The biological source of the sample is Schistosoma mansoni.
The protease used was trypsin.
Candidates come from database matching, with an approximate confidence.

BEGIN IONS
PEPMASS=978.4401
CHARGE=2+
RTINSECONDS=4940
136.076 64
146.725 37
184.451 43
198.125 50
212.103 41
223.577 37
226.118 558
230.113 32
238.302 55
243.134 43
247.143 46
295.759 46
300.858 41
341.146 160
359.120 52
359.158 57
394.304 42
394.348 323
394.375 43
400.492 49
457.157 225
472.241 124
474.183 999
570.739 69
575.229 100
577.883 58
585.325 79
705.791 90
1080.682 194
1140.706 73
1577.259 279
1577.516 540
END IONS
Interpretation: TGAELLEEYDIFTPQDD [high]
Protein match: Essential MCU regulator, mitochondrial (A0A3Q0KQ20)
Residues: 51-67
Order not fixed by the main ion series: T1-A3, E7-F12, P14-D17
Peak labels:
- y4, 474.183
- internal-PQ, 226.118
- y4-NH3, 457.157
- b4-H2O, 341.146
- b5, 472.241
- y5, 575.229
- b6, 585.325
- imm Y, 136.076
- b4, 359.158
- y3-H2O, 359.120
- internal-PQ-CO, 198.125
- internal-EL, 243.134
- b3-H2O, 212.103
- b3, 230.113